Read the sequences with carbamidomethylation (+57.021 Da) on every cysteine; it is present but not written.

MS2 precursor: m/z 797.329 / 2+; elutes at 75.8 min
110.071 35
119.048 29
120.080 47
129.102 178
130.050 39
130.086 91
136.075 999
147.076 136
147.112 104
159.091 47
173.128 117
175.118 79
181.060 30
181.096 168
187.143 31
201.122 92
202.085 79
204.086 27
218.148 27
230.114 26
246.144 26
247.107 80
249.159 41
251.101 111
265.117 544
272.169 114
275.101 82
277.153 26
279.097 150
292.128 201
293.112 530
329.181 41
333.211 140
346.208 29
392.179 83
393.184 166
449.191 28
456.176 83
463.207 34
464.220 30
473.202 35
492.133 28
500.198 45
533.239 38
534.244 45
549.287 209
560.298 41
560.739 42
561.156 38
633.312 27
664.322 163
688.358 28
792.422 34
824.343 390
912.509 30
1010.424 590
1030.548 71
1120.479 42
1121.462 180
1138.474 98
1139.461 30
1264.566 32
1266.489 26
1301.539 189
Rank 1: YEYQWCDTDSVK
Match probability: 99%
PTMs: only the fixed ones | Matched intensity: 67% | Measured neutral mass: 1592.643 Da
Labelled peaks: 129.102 y1-18; 130.086 y1-17; 136.075 imm(Y); 147.112 y1; 159.091 imm(W); 265.117 a2; 275.101 b2-18; 292.128 internal YQ; 293.112 b2; 333.211 y3; 456.176 b3; 549.287 y5; 560.739 y9-18^2; 664.322 y6; 824.343 y7; 1010.424 y8; 1120.479 y9-18; 1121.462 y9-17; 1138.474 y9; 1301.539 y10

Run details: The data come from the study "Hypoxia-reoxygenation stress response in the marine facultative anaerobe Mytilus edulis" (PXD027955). Organism: Mytilus edulis. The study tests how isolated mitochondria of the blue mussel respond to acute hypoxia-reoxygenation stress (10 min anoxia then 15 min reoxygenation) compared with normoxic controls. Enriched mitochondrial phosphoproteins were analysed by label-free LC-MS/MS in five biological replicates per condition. Recorded for this sample: material: digestive gland mitochondria; extract: phosphoprotein enrichment; treatment: hypoxia-reoxygenation (10 min anoxia, 15 min reoxygenation). The peptides result from digestion with trypsin. The experiment used Q Exactive as its mass spectrometer.